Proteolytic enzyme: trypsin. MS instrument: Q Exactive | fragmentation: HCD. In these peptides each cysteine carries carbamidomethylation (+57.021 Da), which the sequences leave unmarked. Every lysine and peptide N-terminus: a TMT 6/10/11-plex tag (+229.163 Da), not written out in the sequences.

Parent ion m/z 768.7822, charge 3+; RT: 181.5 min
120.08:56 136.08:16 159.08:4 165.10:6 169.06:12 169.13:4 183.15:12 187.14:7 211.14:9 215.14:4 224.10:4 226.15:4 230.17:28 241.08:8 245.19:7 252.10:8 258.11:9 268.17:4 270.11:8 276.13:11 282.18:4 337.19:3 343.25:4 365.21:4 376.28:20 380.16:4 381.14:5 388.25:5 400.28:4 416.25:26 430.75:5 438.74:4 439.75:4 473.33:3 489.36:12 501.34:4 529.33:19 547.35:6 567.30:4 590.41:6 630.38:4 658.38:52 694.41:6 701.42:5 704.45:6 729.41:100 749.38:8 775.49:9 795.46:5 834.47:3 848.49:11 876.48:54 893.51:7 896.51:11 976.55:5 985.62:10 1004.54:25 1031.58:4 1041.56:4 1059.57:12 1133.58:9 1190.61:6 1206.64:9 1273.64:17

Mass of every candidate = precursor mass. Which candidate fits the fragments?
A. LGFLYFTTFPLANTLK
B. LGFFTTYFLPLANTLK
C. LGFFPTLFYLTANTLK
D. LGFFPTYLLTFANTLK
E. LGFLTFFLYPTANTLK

B, which is LGFFTTYFLPLANTLK. Match counts for b and y ions: 11 for A, 15 for B, 11 for C, 11 for D and 10 for E.

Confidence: 99%
Ion assignments: 376.28 y1, 489.36 y2, 245.19 y2 2+, 590.41 y3, 704.45 y4, 775.49 y5, 985.62 y7, 343.25 b1, 400.28 b2, 547.35 b3, 694.41 b4, 795.46 b5, 896.51 b6, 1059.57 b7, 1206.64 b8, 529.33 b3-H2O, 1041.56 b7-H2O, 1031.58 a7, 282.18 int. PLA, 120.08 imm F, 136.08 imm Y, 230.17 whole tag